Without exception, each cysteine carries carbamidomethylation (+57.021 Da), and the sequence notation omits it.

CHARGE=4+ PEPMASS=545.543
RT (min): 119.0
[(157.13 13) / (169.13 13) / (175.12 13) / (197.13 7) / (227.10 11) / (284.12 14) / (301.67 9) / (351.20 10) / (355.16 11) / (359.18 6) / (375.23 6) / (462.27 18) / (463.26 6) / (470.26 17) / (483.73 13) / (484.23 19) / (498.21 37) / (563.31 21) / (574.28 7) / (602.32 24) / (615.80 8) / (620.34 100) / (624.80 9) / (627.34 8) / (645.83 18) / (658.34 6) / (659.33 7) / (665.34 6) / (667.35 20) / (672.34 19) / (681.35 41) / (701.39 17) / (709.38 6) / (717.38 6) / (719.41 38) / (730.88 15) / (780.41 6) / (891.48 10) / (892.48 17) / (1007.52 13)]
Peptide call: NANHKLDTLPEGAVVGTSSLR
Assignment confidence: high, 99%
Elemental formula: C92H155N29O32 | Explained intensity: 64% | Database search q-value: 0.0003 | Stretches of unproven order: N1-N3, H4-L9, P10-G12, S19-L20
Fragment assignments:
mz,ion
175.12,y1
227.10,internal PE
284.12,internal PEG
301.67,y6-18^2
351.20,y7-18^2
355.16,internal PEGA
375.23,y3
462.27,y4
563.31,y5
602.32,y6-18
620.34,y6
627.34,y18^3
645.83,b12^2
672.34,b13-18^2
681.35,b13^2
701.39,y7-18
719.41,y7
730.88,b14^2
780.41,b15^2
1007.52,b9

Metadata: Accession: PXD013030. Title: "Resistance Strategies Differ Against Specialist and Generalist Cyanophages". Experimental condition: organism: Synechococcus; treatment: cyanophage infection. The digestion used trypsin. Instrument = Q Exactive; fragmentation = HCD.